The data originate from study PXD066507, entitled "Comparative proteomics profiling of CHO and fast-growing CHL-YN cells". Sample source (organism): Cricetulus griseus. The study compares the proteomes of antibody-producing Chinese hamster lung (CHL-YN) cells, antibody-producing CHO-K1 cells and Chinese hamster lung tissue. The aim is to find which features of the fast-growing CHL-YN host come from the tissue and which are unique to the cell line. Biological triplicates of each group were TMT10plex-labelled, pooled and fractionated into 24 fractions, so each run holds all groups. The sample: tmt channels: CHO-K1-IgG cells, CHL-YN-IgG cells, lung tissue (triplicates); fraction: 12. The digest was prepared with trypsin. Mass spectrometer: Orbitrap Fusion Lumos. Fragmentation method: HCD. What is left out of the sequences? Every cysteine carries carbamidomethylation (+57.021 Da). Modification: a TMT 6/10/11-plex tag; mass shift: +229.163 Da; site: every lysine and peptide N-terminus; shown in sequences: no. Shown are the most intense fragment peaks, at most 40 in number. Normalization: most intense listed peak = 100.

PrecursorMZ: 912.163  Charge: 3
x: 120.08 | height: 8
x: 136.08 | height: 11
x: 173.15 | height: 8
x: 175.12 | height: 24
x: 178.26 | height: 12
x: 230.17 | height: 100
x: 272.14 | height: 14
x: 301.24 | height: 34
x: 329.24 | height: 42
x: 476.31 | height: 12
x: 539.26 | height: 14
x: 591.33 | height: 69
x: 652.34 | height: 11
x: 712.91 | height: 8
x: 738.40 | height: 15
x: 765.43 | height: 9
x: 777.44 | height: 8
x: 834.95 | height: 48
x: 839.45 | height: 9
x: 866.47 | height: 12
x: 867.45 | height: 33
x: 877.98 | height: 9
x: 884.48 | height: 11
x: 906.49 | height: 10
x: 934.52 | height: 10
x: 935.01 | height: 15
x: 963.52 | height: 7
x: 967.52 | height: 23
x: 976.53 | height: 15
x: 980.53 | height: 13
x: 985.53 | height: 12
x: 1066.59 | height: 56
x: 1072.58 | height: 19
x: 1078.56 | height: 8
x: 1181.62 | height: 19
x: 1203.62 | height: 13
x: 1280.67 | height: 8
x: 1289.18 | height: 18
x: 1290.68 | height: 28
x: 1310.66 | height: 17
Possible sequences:
1) VFDFELSKEDVTTLLSYNR (prob. 99%)
PTMs: only the fixed ones
Chemical formula: C119[13C]8H198N26[15N]2O38
Calculated monoisotopic mass: 2733.4631 Da
Matched intensity: 89%
Cleavages seen: 15 of 18
Neutral mass: 2733.467 Da
Explained peaks: 175.12 y1, 539.26 y4, 652.34 y5, 765.43 y6, 866.47 y7, 967.52 y8, 1066.59 y9, 1181.62 y10, 1310.66 y11, 877.98 y13 2+, 934.52 y14 2+, 1072.58 y16 2+, 1203.62 y18 2+, 329.24 b1, 476.31 b2, 591.33 b3, 738.40 b4, 867.45 b5, 980.53 b6, 712.91 b8 2+, 777.44 b9 2+, 834.95 b10 2+, 884.48 b11 2+, 935.01 b12 2+, 985.53 b13 2+, 272.14 y2-NH3, 976.53 b13-H2O 2+, 301.24 a1, 839.45 a5, 906.49 prec-NH3 3+, 120.08 Imm-F, 136.08 Imm-Y, 230.17 tag ion